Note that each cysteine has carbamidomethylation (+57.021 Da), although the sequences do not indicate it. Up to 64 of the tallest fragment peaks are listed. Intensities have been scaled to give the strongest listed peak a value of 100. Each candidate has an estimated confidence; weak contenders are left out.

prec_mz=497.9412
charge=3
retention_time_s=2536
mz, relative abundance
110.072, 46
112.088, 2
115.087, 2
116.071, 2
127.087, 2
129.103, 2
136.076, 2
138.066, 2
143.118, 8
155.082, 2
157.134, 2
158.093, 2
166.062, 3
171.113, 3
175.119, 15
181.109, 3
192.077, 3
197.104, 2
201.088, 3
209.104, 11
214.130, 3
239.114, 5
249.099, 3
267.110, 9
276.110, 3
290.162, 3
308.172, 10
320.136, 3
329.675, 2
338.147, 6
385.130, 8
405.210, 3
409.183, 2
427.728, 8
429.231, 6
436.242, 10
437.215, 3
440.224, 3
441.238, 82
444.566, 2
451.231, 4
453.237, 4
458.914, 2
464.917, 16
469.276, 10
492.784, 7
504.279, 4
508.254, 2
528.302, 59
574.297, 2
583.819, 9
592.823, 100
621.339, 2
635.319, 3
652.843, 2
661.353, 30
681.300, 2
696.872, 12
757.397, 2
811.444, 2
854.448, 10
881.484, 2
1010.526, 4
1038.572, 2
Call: VAHEALPNRVTER 0.99
Calculated monoisotopic mass: 1490.7954 Da
Mass error: +4.3 ppm
Intensity explained: 86%
Backbone bonds with an ion: 9 of 12
Observed mass: 1490.802 Da
Order not fixed by the main ion series: P7-R9, T11-E12
Ion assignments: 110.072: Imm-H, 112.088: Imm-R-17, 143.118: a2, 158.093: y1-17, 171.113: b2, 175.119: y1, 181.109: int(AH-28), 201.088: int(EA), 209.104: int(AH), 239.114: int(HE-28), 249.099: int(HE-18), 267.110: int(HE), 290.162: b3-18, 308.172: b3, 320.136: int(AHE-18), 338.147: int(AHE), 405.210: y3, 409.183: int(AHEA), 427.728: y7-17^2, 436.242: y7^2, 437.215: b4, 441.238: y11^3, 451.231: int(HEAL), 464.917: y12^3, 492.784: y8^2, 504.279: y4, 508.254: b5, 528.302: y9^2, 583.819: y10-18^2, 592.823: y10^2, 621.339: b6, 652.843: y11-17^2, 661.353: y11^2, 696.872: y12^2, 757.397: y6-17, 854.448: y7-17, 1038.572: y9-17

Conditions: Species: Homo sapiens. Conditions of this sample: material: stimulated saliva; extract: LysC and trypsin digest; method: nano-LC C18 reversed phase, Q Exactive HF, top12 DDA HCD. How were the ions fragmented? By HCD.